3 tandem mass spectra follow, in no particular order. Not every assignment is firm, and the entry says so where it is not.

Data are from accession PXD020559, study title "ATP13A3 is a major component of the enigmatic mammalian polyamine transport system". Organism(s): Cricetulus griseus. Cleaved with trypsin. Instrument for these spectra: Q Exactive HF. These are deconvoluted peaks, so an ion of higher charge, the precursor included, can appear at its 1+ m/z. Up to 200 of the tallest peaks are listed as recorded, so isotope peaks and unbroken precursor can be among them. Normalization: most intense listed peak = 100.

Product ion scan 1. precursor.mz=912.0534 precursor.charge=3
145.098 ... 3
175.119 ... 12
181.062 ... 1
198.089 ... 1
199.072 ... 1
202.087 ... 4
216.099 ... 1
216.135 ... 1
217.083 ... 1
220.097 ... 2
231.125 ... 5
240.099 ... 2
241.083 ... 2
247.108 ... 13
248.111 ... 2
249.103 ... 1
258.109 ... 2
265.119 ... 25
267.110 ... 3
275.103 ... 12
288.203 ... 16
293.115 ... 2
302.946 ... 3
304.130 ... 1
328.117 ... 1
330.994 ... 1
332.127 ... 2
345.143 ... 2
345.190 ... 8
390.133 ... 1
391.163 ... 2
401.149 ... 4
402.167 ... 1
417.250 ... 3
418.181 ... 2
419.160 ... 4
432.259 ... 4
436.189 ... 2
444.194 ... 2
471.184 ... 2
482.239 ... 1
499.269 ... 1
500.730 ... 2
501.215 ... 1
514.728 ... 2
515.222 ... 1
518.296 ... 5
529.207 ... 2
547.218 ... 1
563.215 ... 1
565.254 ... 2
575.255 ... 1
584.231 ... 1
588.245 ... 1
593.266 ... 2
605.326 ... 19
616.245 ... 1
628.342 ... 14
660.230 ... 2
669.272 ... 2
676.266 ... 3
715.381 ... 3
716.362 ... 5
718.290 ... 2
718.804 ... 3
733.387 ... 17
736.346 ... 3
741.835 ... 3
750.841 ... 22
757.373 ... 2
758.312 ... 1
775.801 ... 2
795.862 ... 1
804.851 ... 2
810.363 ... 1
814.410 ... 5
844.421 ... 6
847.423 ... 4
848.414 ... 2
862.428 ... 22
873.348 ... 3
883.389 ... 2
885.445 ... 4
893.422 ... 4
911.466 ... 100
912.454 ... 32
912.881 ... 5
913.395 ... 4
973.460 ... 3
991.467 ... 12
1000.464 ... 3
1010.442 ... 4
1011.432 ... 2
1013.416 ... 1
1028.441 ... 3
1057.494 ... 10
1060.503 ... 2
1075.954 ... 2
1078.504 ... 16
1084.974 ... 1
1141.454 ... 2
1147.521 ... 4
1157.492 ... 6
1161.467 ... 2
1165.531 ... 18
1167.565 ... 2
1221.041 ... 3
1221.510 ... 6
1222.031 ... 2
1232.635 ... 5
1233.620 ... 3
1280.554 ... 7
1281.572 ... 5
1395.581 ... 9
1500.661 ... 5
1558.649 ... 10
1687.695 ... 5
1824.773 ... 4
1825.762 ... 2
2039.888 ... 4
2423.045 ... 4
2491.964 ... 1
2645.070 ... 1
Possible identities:
1) EYGSQESKHEYDDSSEEQSTEIR isolated at M+1 (0.99)
Bonds covered: 18 of 22
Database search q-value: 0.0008
Organism: Cricetulus griseus
Order taken from the database: E1-Y2, G3-Q5, S7-K8
What each peak is: y1 175.119, internal SQ-18 198.089, internal ES-18 199.072, internal SQ 216.099, internal SK 216.135, internal ES 217.083, internal QE-18 240.099, internal QE 258.109, a2 265.119, internal HE 267.110, b2-18 275.103, y2 288.203, b2 293.115, b3-18 332.127, internal SQE 345.143, y3 417.250, b4-18 419.160, internal ESKH 482.239, b9-18^2 514.728, b9-17^2 515.222, y4 518.296, b5-18 547.218, b10^2 588.245, y5 605.326, b6-18 676.266, y6-18 715.381, y6-17 716.362, b12-18^2 718.290, y6 733.387, b13-18^2 775.801, y7-18 844.421, y7 862.428, y8-18 973.460, y8 991.467, y17-18^2 1011.432, b9-18 1028.441, y9-18 1060.503, y18-18^2 1075.954, y9 1078.504, y18^2 1084.974, y10-18 1147.521, b10-18 1157.492, y10 1165.531, y21^2 1221.041, y11 1280.554, y12 1395.581, y13 1558.649, y14 1687.695, y15 1824.773, y15 isotope 1825.762, y17 2039.888, y21-18 2423.045

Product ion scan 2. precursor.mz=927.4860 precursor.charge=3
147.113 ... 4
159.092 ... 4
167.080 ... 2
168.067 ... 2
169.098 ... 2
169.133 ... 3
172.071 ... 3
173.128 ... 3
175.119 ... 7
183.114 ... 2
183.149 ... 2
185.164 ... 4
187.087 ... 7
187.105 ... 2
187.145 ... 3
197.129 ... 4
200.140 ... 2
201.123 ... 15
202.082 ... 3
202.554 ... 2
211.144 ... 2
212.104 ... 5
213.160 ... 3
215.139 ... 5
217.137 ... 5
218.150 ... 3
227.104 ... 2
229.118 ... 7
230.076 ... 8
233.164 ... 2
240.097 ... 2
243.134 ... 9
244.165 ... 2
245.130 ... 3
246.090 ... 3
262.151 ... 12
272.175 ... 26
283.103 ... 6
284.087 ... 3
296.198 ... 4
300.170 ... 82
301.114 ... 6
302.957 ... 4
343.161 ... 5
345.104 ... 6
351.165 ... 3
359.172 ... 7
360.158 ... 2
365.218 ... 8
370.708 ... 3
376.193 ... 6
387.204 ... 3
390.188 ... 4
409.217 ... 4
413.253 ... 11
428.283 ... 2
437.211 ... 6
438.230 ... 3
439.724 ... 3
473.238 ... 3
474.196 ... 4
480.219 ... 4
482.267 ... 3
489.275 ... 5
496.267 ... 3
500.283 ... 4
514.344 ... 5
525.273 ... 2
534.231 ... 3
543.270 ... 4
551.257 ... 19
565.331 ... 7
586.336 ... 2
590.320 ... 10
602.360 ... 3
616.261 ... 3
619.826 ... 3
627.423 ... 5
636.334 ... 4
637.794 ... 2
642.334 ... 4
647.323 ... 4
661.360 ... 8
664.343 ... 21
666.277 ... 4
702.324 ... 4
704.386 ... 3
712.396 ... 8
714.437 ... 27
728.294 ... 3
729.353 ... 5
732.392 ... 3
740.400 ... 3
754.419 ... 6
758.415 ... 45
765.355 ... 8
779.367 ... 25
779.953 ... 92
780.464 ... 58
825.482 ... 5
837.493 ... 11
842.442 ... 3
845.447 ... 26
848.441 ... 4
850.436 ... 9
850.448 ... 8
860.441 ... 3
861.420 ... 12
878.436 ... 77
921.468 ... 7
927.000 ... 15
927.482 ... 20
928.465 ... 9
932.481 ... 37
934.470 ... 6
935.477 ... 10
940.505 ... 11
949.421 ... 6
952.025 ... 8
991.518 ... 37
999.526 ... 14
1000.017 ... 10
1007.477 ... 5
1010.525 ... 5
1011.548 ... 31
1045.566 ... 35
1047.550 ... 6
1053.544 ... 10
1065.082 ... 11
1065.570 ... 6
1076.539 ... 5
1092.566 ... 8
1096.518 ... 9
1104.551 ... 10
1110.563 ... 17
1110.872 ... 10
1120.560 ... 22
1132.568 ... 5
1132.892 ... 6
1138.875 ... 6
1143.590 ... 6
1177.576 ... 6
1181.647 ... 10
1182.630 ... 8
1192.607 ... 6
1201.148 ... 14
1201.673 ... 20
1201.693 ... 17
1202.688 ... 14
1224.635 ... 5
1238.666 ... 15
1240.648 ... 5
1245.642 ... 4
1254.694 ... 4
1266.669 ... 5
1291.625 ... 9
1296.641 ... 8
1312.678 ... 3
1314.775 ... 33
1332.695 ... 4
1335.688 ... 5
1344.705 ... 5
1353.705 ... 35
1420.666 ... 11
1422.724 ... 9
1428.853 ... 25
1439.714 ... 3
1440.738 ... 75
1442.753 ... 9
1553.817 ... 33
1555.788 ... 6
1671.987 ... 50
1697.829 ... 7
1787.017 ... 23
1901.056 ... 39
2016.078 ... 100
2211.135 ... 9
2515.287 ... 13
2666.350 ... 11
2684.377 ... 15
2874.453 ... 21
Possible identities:
1) DIRSRSYLEGSLMASGALLGADELVR isolated at M+1 (0.40)
What each peak is: y1 175.119, a2 201.123, b2 229.118, b7^2 439.724, b8^2 496.267, y13^2 636.334, y15^2 758.415, a7 850.448, b7-18 860.441, b7-17 861.420, b7 878.436, parent-17^3 921.468, b8 991.518, y21^2 1076.539, a9 1092.566, b9 1120.560, b22^2 1132.568, b10 1177.576, y12-18 1182.630, y25^2 1332.695

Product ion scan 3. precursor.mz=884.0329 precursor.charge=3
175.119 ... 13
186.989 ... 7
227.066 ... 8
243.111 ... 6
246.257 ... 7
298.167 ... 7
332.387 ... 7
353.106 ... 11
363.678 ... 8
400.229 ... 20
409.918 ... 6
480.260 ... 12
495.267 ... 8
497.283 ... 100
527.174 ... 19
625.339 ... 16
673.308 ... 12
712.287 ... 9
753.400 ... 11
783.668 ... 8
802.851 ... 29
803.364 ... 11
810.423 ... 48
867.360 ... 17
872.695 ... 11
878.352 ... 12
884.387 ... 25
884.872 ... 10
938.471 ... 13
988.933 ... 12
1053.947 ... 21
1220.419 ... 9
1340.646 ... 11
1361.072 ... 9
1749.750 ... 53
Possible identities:
1) EDGNEEDKENQGDETQGQQPPQR, carrying a sodium ion in place of a proton (+21.982 Da) at an undetermined site (0.40)
What each peak is: y1 175.119, b2-18 227.066, y3 400.229, y4-17 480.260, y4 497.283, b5-18 527.174, y5 625.339, y6 753.400, y20^3 783.668, y14^2 802.851, y7 810.423, y15^2 867.360, parent-17^3 878.352, y8 938.471, y17^2 988.933